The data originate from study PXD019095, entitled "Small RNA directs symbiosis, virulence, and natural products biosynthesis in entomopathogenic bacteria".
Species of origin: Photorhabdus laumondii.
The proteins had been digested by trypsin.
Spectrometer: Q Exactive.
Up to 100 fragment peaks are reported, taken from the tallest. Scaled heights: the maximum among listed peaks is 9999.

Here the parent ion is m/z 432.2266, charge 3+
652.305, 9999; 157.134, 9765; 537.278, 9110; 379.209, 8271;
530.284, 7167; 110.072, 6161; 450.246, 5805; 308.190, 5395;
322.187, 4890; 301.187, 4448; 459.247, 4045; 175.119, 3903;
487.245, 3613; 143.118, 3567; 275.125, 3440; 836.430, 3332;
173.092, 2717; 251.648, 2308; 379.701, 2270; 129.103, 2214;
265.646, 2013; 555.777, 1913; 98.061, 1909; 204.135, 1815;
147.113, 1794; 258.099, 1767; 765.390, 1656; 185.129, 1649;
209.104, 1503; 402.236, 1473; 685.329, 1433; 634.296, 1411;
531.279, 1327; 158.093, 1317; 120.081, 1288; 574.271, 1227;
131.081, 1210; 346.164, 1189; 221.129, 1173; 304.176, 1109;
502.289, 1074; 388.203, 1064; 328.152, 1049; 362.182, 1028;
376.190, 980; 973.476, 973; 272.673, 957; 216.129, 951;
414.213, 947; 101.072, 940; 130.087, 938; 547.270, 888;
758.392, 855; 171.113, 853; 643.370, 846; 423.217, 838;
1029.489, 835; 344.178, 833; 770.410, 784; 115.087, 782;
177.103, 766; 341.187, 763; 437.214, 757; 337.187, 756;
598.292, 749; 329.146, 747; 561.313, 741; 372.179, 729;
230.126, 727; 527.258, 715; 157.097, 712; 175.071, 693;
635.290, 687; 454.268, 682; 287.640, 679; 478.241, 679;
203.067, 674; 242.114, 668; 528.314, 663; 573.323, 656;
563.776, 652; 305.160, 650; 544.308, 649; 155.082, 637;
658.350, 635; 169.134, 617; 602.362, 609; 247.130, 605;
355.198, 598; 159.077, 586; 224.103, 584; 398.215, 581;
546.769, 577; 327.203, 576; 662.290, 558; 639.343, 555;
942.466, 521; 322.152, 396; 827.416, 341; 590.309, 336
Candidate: ALHHAIDSAGFR (high)
Mods: none | Molecular formula: C57H87N19O16 | Error: +0.1 ppm | Share of listed intensity explained: 64% | Cleavages seen: 10 of 11 | Neutral mass: 1293.658 Da | Order taken from the database: A1-L2
Fragment ions: 110.072 immonium H, 120.081 immonium F, 131.081 internal SA-CO, 157.134 a2, 158.093 y1-NH3, 159.077 internal SA, 175.071 internal DS-CO, 175.119 y1, 185.129 b2, 203.067 internal DS, 209.104 internal HA, 230.126 b4++, 247.130 internal HH-CO, 265.646 b5++, 275.125 internal HH, 304.176 b3-H2O, 305.160 y2-NH3, 322.187 b3, 346.164 internal HHA, 362.182 y3-NH3, 379.209 y3, 379.701 b7++, 414.213 b8-H2O++, 423.217 b8++, 437.214 internal HAID, 450.246 y4, 459.247 b4, 478.241 b10-H2O++, 487.245 b10++, 502.289 a5, 530.284 b5, 531.279 b5 iso1, 537.278 y5, 546.769 y10-H2O++, 555.777 y10++, 634.296 y6-H2O, 635.290 y6-H2O iso1, 643.370 b6, 652.305 y6, 758.392 b7, 765.390 y7, 827.416 b8-H2O, 836.430 y8, 973.476 b10
Apparently also in the isolation window: GIPSGSISAEGHGK [z=3] - 147.113 y1, 171.113 b2, 204.135 y2, 355.198 b4, 398.215 y4, 527.258 y5, 598.292 y6, 685.329 y7, 770.410 b9, 942.466 y10, 1029.489 y11